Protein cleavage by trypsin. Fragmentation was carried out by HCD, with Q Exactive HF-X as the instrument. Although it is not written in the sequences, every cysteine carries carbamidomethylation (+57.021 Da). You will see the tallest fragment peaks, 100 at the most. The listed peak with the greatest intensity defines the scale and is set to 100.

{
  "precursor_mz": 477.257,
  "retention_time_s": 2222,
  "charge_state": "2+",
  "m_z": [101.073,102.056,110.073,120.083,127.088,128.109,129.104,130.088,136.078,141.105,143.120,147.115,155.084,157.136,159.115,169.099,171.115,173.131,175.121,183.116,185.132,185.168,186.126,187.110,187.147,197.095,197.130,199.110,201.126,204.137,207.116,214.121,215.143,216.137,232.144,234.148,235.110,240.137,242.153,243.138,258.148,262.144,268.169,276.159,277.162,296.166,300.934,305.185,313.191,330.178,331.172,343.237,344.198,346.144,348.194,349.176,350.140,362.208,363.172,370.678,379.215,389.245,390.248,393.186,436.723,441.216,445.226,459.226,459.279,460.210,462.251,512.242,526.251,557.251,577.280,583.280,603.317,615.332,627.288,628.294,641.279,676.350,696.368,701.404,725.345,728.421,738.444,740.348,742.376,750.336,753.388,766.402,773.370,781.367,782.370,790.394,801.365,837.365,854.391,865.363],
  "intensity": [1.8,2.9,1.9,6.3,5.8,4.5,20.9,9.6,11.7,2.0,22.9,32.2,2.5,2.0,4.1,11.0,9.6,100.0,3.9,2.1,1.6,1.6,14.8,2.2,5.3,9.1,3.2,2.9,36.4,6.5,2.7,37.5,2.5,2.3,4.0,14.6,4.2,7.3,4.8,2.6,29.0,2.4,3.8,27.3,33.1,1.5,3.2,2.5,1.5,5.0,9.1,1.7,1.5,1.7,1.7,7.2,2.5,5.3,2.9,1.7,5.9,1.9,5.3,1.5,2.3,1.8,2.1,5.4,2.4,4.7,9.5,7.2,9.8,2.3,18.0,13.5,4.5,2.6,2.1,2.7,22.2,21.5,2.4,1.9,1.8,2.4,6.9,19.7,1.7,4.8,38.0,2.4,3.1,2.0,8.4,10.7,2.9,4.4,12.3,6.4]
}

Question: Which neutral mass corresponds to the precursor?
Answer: With 1.00728 as the proton mass, (m/z − 1.00728) × 2 = 952.499 Da.

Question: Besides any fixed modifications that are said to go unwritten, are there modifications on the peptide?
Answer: No.

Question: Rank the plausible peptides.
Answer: SIGIAYDSK, probability 99%

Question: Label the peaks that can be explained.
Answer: 173.131 (a2); 753.388 (y7); 201.126 (b2); 147.115 (y1); 258.148 (b3); 129.104 (y1-18); 234.148 (y2); 583.280 (y5); 136.078 (imm Y); 130.088 (y1-17); 240.137 (b3-18); 349.176 (y3); 512.242 (y4); 242.153 (internal GIA); 350.140 (internal AYD); 696.368 (y6); 216.137 (y2-18); 183.116 (b2-18); 348.194 (internal IAY)